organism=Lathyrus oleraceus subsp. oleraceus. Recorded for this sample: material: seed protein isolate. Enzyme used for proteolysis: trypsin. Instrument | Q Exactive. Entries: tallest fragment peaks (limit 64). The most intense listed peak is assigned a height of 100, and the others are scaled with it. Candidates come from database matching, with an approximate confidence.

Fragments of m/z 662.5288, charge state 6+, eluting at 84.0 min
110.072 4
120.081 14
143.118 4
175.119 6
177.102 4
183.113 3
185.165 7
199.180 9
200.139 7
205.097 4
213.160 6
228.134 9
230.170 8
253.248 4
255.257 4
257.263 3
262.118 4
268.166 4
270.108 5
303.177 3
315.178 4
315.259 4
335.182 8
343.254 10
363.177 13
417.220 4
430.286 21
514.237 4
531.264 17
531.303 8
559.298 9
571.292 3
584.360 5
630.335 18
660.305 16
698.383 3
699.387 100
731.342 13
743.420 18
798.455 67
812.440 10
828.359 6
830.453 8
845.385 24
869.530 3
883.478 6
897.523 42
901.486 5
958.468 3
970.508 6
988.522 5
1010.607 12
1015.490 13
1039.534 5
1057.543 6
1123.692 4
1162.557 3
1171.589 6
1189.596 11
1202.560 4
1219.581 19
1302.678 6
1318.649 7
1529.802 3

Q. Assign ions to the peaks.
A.
699.387 b5
798.455 b6
897.523 b7
845.385 y7
430.286 b2
1219.581 y11
531.264 y4
660.305 y5
120.081 Imm-F
363.177 int(PAGH)
1015.490 y9
731.342 y6
1010.607 b8
343.254 b1
559.298 int(PAGHPV)
228.134 int(NL)
230.170 intact tag
200.139 int(NL-CO)
185.165 int(VI-CO)
1318.649 y12
828.359 y7-NH3
175.119 y1
213.160 int(VI)
1302.678 y25-H2O++
270.108 int(PGD)
584.360 b4
110.072 Imm-H
177.102 int(GF-CO)
262.118 int(GFG)
514.237 y4-NH3
268.166 int(PVA)
417.220 y3
1123.692 b9
205.097 int(GF)
1202.560 y11-NH3
315.259 a1
869.530 a7
1162.557 y10
958.468 y8
303.177 y2

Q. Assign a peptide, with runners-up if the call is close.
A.
- (tmt)-LSPGDVVIIPAGHPVAISASSNLNLVGFGINAENNQR - 0.99

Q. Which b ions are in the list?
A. b1, b2, b4, b5, b6, b7, b8 and b9.

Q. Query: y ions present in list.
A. y1, y2, y3, y4, y5, y6, y7, y8, y9, y10, y11 and y12.